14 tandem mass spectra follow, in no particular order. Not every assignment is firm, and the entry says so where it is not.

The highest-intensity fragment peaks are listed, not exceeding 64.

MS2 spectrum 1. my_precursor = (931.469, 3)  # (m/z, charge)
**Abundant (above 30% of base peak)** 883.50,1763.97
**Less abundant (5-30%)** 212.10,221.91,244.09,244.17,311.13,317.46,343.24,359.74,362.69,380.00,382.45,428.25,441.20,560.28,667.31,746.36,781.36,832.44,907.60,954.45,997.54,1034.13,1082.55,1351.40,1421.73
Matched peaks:
* 244.17 = y4++
* 667.31 = b6
* 997.54 = y17++
Assignment: IFTSSMMSFSTISSM(+15.99)LFNIYLAKR picked at isotope +1, probability 20%; IFTSSMM(+15.99)SFSTISSMLFNIYLAKR picked at isotope +1, probability 10%; AQHSDKNLAINLSSEYGRYGQGVER, probability 5%

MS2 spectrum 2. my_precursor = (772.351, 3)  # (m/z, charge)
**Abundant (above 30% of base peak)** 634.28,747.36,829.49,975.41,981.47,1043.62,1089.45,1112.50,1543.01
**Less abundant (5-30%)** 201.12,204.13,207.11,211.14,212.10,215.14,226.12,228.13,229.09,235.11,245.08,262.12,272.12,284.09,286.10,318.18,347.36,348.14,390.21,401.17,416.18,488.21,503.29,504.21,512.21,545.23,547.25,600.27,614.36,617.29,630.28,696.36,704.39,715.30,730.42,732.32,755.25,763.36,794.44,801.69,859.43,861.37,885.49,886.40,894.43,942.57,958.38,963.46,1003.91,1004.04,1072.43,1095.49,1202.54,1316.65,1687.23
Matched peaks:
* 201.12 = internal-LS
* 204.13 = y2
* 207.11 = internal-SF-CO
* 212.10 = b2
* 228.13 = internal-NL
* 229.09 = internal-NN
* 235.11 = internal-SF
* 245.08 = internal-DE
* 318.18 = y3
* 416.18 = y4-NH3
* 504.21 = b4
* 547.25 = y5
* 600.27 = b5-NH3
* 617.29 = b5
* 634.28 = y6
* 732.32 = b6
* 747.36 = y7
* 861.37 = b7
* 894.43 = y8
* 958.38 = b8-NH3
* 963.46 = y9-H2O
* 975.41 = b8
* 981.47 = y9
* 1072.43 = b9-NH3
* 1089.45 = b9
* 1095.49 = y10-NH3
* 1112.50 = y10
* 1202.54 = b10
Assignment: NPEYLDENNLMSFLSNDNGK picked at isotope +1, probability 98%
Calculated mass: 2313.0219 Da | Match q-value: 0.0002 | Protein match: Glycolipid 2-alpha-mannosyltransferase (KRE2, P27809) | Order not fixed by the main ion series: N1-P2, E3-Y4, N16-D17, G19-K20

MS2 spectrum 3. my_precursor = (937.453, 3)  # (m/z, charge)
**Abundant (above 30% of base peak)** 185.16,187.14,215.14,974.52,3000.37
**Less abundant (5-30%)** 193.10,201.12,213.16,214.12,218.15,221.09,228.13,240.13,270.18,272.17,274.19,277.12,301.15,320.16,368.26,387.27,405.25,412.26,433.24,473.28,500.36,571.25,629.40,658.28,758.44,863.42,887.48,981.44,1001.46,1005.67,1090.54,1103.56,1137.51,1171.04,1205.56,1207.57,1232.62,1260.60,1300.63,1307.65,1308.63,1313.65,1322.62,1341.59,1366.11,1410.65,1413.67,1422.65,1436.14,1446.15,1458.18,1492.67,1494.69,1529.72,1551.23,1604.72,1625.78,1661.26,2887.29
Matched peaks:
* 274.19 = y2
* 387.27 = y3
* 500.36 = y4
* 629.40 = y5
* 758.44 = y6
* 887.48 = y7
* 974.52 = y8
* 1103.56 = y9
* 1232.62 = y10-H2O
* 1307.65 = y11
Assignment: ASLSNVANVC(+57.02)VASTEGFESEEEILVR, probability 90%
Calculated mass: 2809.3440 Da | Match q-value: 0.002 | Protein match: Acetyl-CoA carboxylase (ACC1, Q00955) | Order not fixed by the main ion series: A1-E15, G16-F17, V25-R26

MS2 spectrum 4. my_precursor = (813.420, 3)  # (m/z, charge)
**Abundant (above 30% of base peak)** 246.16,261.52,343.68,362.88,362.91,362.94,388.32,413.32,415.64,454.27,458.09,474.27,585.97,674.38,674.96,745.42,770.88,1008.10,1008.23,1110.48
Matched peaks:
* 474.27 = y4
* 674.38 = y6
* 745.42 = y7
* 1110.48 = b9
Assignment: LFEMGFQEQLNELLASLPTTR picked at isotope +1, probability 60%

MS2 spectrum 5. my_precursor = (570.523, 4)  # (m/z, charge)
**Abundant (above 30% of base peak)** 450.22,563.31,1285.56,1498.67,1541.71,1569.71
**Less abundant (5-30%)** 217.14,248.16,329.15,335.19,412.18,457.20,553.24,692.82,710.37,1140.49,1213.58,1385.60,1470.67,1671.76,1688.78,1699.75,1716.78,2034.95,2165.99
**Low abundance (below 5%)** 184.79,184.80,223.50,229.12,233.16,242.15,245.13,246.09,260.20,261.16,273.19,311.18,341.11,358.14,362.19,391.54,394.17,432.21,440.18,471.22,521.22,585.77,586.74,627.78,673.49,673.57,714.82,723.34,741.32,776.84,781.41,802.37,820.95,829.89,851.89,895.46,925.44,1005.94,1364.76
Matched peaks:
* 217.14 = a2
* 229.12 = internal-ID
* 233.16 = internal-FI-CO
* 242.15 = internal-IQ
* 245.13 = b2
* 246.09 = internal-MN
* 248.16 = y2
* 261.16 = internal-FI
* 335.19 = y3
* 432.21 = y4-H2O
* 450.22 = y4
* 563.31 = y5
* 710.37 = y6
* 781.41 = y7
* 802.37 = y14++
* 895.46 = y8
* 925.44 = y16++
* 1285.56 = b11
* 1470.67 = a13
* 1498.67 = b13
* 1541.71 = a14
* 1569.71 = b14
* 1688.78 = a15
* 1699.75 = b15-NH3
* 1716.78 = b15
* 2034.95 = y18
* 2165.99 = y19
Assignment: LMNAFVTIQNDVNAFIDSTK + a calcium ion in place of two protons (+37.947 Da) (site open), probability 90%
Protein match: DNA-directed RNA polymerase I subunit RPA190 (RPA190, P10964)

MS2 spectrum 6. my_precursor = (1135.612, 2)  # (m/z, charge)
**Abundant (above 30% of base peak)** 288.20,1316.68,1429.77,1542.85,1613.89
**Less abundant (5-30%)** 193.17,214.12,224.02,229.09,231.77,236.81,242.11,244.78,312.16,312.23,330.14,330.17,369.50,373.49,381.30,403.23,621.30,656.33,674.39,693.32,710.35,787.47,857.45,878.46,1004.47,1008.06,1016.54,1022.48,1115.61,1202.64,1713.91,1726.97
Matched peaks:
* 288.20 = y2
* 621.30 = b11-NH3++
* 656.33 = b5
* 1613.89 = y14
* 1726.97 = y15
Assignment: QREELETTALSLPRDIELR picked at isotope +1, probability 60%

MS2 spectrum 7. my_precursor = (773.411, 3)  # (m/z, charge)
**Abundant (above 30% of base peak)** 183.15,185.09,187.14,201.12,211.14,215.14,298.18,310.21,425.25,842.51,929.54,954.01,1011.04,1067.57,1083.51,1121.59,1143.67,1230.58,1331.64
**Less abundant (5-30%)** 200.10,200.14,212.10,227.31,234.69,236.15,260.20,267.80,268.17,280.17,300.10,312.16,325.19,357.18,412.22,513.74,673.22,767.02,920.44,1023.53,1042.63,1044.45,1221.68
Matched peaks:
* 183.15 = internal-PL-CO
* 185.09 = b2
* 187.14 = y3++
* 201.12 = internal-SL
* 211.14 = internal-PL
* 212.10 = internal-NP
* 215.14 = internal-LT
* 260.20 = y2
* 280.17 = b3-H2O
* 298.18 = b3
* 325.19 = internal-PLN
* 412.22 = b4
* 842.51 = y8
* 929.54 = y9
* 954.01 = y18++
* 1011.04 = y19++
* 1042.63 = y10
* 1044.45 = b10-H2O
* 1067.57 = y20++
* 1143.67 = y11
Assignment: SPLNPEDSLSLTLSGGQNLLLK with a sodium ion in place of a proton (+21.982 Da) (unlocalised), probability 40%

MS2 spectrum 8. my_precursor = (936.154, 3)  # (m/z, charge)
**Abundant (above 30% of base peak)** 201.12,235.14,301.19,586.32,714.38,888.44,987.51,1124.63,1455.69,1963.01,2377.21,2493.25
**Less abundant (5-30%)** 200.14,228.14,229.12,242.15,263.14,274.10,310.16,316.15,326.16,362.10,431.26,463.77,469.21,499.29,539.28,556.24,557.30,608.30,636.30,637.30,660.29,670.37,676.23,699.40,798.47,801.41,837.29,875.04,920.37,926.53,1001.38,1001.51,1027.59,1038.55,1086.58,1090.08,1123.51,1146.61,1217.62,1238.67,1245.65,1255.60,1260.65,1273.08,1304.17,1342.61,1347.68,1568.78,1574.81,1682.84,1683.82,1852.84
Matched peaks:
* 200.14 = internal-LN-CO
* 201.12 = b2
* 228.14 = internal-LN
* 229.12 = internal-ID
* 301.19 = y3
* 316.15 = internal-SID
* 463.77 = y9++
* 499.29 = y5
* 586.32 = y6
* 699.40 = y7
* 798.47 = y8
* 926.53 = y9
* 1027.59 = y10
* 1038.55 = y19++
* 1086.58 = b10-H2O
* 1124.63 = y11
* 1238.67 = y12
* 1255.60 = b11
* 1455.69 = b13
* 1568.78 = b14
* 1682.84 = b15
* 1963.01 = y18
* 2493.25 = y23
Assignment: LSIDSNTIFLEAELNPTQVISPTPGK with a sodium ion in place of a proton (+21.982 Da) (unlocalised), probability 90%
Protein match: Acetyl-CoA carboxylase, mitochondrial (HFA1, P32874)

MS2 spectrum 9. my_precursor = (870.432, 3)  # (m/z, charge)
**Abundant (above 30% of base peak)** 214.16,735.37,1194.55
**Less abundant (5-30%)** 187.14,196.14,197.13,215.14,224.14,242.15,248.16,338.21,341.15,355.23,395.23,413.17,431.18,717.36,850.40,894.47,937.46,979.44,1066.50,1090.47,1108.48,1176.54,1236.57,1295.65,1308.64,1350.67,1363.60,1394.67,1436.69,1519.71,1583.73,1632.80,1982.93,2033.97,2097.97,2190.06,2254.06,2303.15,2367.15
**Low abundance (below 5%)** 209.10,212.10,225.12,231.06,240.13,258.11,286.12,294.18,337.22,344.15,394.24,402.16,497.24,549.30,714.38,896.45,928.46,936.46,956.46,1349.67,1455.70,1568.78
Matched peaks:
* 187.14 = internal-TL-CO
* 197.13 = internal-TL-H2O
* 212.10 = internal-PN
* 214.16 = a2
* 215.14 = internal-TL
* 224.14 = b2-H2O
* 225.12 = b2-NH3
* 242.15 = b2
* 248.16 = y2
* 337.22 = b3-H2O
* 338.21 = b3-NH3
* 341.15 = internal-PNE
* 355.23 = b3
* 394.24 = b4-H2O
* 395.23 = y3
* 402.16 = internal-DANT
* 717.36 = y6-H2O
* 735.37 = y6
* 850.40 = y7
* 894.47 = b9-H2O
* 928.46 = b17-H2O++
* 937.46 = b17++
* 956.46 = y16++
* 979.44 = y8
* 1090.47 = y9-H2O
* 1108.48 = y9
* 1236.57 = y10
* 1349.67 = y11
* 1350.67 = y11 isotope
* 1436.69 = y12
* 1583.73 = y13
* 1982.93 = y17
* 2033.97 = y18-CH4SO
* 2097.97 = y18
* 2190.06 = y20-CH4SO
* 2254.06 = y20
* 2303.15 = y21-CH4SO
* 2367.15 = y21
Assignment: QLLGVDANTLM(+15.99)SLKEEDPNEFTK picked at isotope +1, probability 99%
Calculated mass: 2607.2738 Da | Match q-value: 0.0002 | Protein match: Replication factor A protein 1 (RFA1, P22336) | Order not fixed by the main ion series: Q1-L2, G4-V5, N8-L10, P18-E20, T22-K23

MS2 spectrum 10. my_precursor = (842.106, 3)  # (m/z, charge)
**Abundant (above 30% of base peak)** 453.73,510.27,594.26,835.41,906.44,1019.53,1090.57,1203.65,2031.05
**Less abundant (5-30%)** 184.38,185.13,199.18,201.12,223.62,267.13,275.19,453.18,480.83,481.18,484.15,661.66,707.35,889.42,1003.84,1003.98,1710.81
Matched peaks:
* 185.13 = internal-AI
* 267.13 = y2
* 453.73 = b8++
* 481.18 = b4
* 510.27 = b9++
* 594.26 = b5
* 707.35 = b6
* 835.41 = b7
* 889.42 = b8-NH3
* 906.44 = b8
* 1019.53 = b9
* 1090.57 = b10
* 1203.65 = b11
* 2031.05 = b18
Assignment: NDNHIIQAIALLDQLDKDINTF, probability 90%
Calculated mass: 2523.2969 Da | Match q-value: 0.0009 | Protein match: Nucleolar protein 56 (NOP56, Q12460) | Order not fixed by the main ion series: N1-H4, L12-D18, I19-N20, T21-F22

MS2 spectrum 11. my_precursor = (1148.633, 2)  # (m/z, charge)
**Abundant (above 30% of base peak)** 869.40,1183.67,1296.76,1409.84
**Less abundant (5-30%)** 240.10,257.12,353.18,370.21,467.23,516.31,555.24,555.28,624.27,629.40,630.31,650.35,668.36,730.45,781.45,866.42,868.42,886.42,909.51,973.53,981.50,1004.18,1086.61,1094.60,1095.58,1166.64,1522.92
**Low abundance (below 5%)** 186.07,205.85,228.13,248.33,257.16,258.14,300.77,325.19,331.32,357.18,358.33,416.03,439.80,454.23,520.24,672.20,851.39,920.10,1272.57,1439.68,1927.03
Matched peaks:
* 228.13 = internal-NL
* 240.10 = b2-NH3
* 257.12 = b2
* 257.16 = y2-H2O
* 258.14 = y2-NH3
* 325.19 = internal-PLN
* 353.18 = b3-NH3
* 357.18 = internal-QLD
* 370.21 = b3
* 454.23 = internal-PLNE
* 467.23 = b4-H2O
* 516.31 = y4
* 555.24 = b5-NH3
* 555.28 = internal-PLNET
* 629.40 = y5
* 668.36 = internal-PLNETI
* 730.45 = y6
* 868.42 = b8-H2O
* 869.40 = b8-NH3
* 886.42 = b8
* 973.53 = y8
* 981.50 = b9-H2O
* 1166.64 = y10-NH3
* 1183.67 = y10
* 1296.76 = y11
* 1409.84 = y12
* 1522.92 = y13
Assignment: QQLDSSNLILPLNETILQQK picked at isotope +1, probability 99%
Calculated mass: 2294.2482 Da | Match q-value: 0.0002 | Protein match: Transcription initiation factor TFIID subunit 1 (TAF1, P46677) | Order not fixed by the main ion series: D4-N7, P11-L12, N13-E14, L17-K20

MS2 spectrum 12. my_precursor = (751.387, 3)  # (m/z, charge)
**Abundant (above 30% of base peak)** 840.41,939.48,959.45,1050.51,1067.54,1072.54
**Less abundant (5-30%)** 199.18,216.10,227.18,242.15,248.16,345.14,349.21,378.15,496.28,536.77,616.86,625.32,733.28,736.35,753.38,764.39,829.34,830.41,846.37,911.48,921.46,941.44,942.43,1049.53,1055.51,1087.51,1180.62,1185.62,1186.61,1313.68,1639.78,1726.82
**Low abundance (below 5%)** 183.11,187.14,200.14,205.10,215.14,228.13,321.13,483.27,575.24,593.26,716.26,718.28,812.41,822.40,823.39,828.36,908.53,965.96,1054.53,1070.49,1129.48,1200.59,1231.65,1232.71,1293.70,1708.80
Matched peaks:
* 199.18 = a2
* 200.14 = internal-QV-CO
* 216.10 = internal-SQ
* 227.18 = b2
* 228.13 = internal-QV
* 242.15 = internal-LQ
* 248.16 = y2
* 345.14 = internal-SQE
* 349.21 = y3
* 496.28 = y4
* 536.77 = b9++
* 625.32 = y5
* 736.35 = y6-NH3
* 753.38 = y6
* 822.40 = y7-H2O
* 823.39 = y7-NH3
* 830.41 = b7
* 840.41 = y7
* 921.46 = y8-H2O
* 939.48 = y8
* 941.44 = b8-H2O
* 942.43 = b8-NH3
* 959.45 = b8
* 1049.53 = y9-H2O
* 1050.51 = y9-NH3
* 1054.53 = b9-H2O
* 1055.51 = b9-NH3
* 1067.54 = y9
* 1072.54 = b9
* 1180.62 = y10
* 1185.62 = b10
* 1293.70 = y11
* 1313.68 = b11
Assignment: IIKECNEELLQVSQEFTTK, probability 99%
Calculated mass: 2251.1406 Da | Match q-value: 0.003 | Protein match: Nucleoporin NUP82 (NUP82, P40368) | Order not fixed by the main ion series: K3-E7, T18-K19

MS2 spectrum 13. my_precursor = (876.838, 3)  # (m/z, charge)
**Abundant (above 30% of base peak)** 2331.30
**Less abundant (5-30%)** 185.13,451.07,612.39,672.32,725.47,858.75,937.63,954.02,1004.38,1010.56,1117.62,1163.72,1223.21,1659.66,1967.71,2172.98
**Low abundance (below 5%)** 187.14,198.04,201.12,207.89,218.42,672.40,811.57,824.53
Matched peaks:
* 185.13 = b2
* 201.12 = internal-LS
* 612.39 = y5
* 725.47 = y6
* 824.53 = y7
* 937.63 = y8
* 954.02 = y16++
* 1010.56 = y17++
* 1117.62 = y19++
* 1163.72 = y10
* 2331.30 = y20
Assignment: AIIPTLITLSQYEPELVLPVLQR plus a sodium ion in place of a proton (+21.982 Da), site not determined, probability 40%

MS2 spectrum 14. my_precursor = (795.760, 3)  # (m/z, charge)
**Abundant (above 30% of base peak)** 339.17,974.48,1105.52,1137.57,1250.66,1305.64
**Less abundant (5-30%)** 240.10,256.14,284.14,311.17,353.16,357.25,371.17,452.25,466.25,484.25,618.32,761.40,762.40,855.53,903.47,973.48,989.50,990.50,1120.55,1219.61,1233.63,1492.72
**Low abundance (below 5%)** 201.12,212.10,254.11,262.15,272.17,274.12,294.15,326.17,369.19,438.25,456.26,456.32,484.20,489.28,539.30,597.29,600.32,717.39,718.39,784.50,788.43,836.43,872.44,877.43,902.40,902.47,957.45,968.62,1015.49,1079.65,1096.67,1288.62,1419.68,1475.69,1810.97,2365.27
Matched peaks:
* 357.25 = y3
* 456.32 = y4
* 784.50 = y7
* 855.53 = y8
* 902.40 = b8
* 968.62 = y9
* 1015.49 = b9
* 1079.65 = y10-NH3
* 1096.67 = y10
* 1288.62 = b11
Assignment: WQSLANSDLC(+57.02)IQIANTIVPLK picked at isotope +1, probability 90%
Calculated mass: 2383.2570 Da | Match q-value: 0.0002 | Protein match: Elongation factor 1-gamma 1 (CAM1, P29547) | Order not fixed by the main ion series: W1-D8, C10-I11, N15-I17, P19-K21

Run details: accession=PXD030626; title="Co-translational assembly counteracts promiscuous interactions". The sample comes from Saccharomyces cerevisiae. The protease used was trypsin. For these measurements the instrument was Orbitrap Fusion Lumos. Charge deconvolution was applied to those fragments whose charge was readable.